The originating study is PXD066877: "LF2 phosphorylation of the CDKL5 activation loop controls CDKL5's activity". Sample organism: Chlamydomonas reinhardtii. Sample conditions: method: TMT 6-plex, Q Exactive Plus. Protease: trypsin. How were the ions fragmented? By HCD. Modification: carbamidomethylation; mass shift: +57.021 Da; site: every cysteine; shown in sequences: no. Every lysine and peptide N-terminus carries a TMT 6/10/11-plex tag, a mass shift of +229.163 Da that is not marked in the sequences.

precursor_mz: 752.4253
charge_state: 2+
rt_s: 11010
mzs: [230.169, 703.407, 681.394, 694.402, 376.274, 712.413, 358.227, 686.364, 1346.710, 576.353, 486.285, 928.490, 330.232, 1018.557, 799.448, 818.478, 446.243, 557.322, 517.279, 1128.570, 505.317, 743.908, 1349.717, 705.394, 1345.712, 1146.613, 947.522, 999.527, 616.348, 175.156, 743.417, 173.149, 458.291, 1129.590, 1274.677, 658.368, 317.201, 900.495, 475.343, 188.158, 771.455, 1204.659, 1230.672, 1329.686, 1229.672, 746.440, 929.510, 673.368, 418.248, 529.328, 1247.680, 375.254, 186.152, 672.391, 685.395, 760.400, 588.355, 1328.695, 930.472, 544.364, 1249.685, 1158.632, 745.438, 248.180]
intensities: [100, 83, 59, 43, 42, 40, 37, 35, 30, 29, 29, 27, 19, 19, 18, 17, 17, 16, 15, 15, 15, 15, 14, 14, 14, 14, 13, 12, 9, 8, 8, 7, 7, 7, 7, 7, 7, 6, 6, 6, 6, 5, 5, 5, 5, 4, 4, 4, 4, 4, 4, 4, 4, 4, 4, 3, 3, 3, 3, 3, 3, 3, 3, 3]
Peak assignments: [(230.169, "whole tag"), (330.232, "a1"), (358.227, "b1"), (376.274, "y1"), (458.291, "a2"), (486.285, "b2"), (505.317, "y2"), (529.328, "a3"), (557.322, "b3"), (576.353, "y3"), (658.368, "a4"), (686.364, "b4"), (705.394, "y4"), (743.417, "prec-H2O^2+"), (743.908, "prec-NH3^2+"), (771.455, "a5"), (799.448, "b5"), (818.478, "y5"), (900.495, "a6"), (928.490, "b6"), (929.510, "y6-H2O"), (947.522, "y6"), (999.527, "b7"), (1018.557, "y7"), (1128.570, "b8"), (1129.590, "y8-NH3"), (1146.613, "y8")]
Potential peptides:
- QQAELEAEK 0.99
Mods: only the fixed ones | Elemental formula: C59[13C]8H112N14[15N]2O22 | Mass error: +0.9 ppm | Explained intensity: 54% | Protein's organism: Chlamydomonas reinhardtii | Neutral mass: 1502.836 Da | Order taken from the database: none